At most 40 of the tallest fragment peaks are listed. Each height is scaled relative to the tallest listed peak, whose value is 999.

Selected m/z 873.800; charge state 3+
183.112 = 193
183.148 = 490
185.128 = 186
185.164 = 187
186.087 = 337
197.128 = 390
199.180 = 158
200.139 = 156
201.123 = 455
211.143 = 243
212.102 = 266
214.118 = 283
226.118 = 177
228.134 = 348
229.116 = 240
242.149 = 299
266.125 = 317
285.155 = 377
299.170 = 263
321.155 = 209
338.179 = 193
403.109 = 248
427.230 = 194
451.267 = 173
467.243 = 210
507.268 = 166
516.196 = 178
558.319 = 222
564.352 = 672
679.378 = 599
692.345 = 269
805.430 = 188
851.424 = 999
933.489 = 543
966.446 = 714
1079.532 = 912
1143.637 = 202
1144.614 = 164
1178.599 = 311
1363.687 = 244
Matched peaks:
338.179: y2 +YR
451.267: y3 +I
564.352: y4 +I
679.378: y5 +D
851.424: y7 +GD
966.446: y8 +D
1079.532: y9 +I
1178.599: y10 +V
1363.687: y12 +NA
242.149: b3 +AAV
427.230: b5 +NA
805.430: b8 +LQH
933.489: b9 +Q
467.243: b9^2
1143.637: b11 +PI
321.155: y2-17
507.268: b10-17^2
183.148: internal-PI-28
185.128: internal-AL
186.087: internal-NA
200.139: internal-IN-28
201.123: internal-ID-28
211.143: internal-PI
214.118: internal-VN
226.118: internal-QP
228.134: internal-IN
229.116: internal-ID
266.125: internal-QH
285.155: internal-AVN
299.170: internal-NAL
403.109: internal-DGDD
Peptide call: AAVNALQHQPIINAVIDGDDIIYR
Match probability: 0.99
Other possibilities: nothing close
Mods: none | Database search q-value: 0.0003 | Precursor neutral mass: 2618.378 Da

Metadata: Digestion: trypsin. MS2 fragmentation method: HCD.